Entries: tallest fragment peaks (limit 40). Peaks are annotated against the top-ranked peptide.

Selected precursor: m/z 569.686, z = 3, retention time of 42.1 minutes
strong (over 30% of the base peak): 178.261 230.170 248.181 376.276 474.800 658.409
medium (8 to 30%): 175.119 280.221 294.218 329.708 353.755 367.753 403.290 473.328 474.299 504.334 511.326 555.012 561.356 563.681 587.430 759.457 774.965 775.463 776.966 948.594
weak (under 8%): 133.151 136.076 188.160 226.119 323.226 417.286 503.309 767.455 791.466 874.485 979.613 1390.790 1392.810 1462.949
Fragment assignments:
mz,ion
376.276,y1+ +K[TMT6plex]
504.334,y2+ +Q
561.356,y3+ +G
658.409,y4+ +P
329.708,y4++
759.457,y5+ +T
874.485,y6+ +D
587.430,b1+ +[TMT6plex]-K[TMT6plex]
294.218,b1++
367.753,b2++ +F
417.286,b3++ +V
948.594,b4+ +D
474.800,b4++
563.681,precursor-H2O+++
230.170,whole tag
Best match: [TMT6plex]-K[TMT6plex]FVDTPGQK[TMT6plex]
How sure: 99%
Competing matches: none in contention
Formula: C70[13C]12H134N15[15N]3O20 | Share of listed intensity explained: 50% | Cleavages seen: 8 of 8 | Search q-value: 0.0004 | Protein: Lupus La protein homolog (Ssb, G3GU92) | Residues: 166-174 | Organism: Cricetulus griseus | Stretches of unproven order: none

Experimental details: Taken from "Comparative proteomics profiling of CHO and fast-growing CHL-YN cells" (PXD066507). In terms of species, the sample is from Cricetulus griseus. The sample: tmt channels: CHO-K1-IgG cells, CHL-YN-IgG cells, lung tissue (triplicates); fraction: 23. Digestion protease: trypsin. Spectra were acquired by HCD fragmentation; the instrument was Orbitrap Fusion Lumos.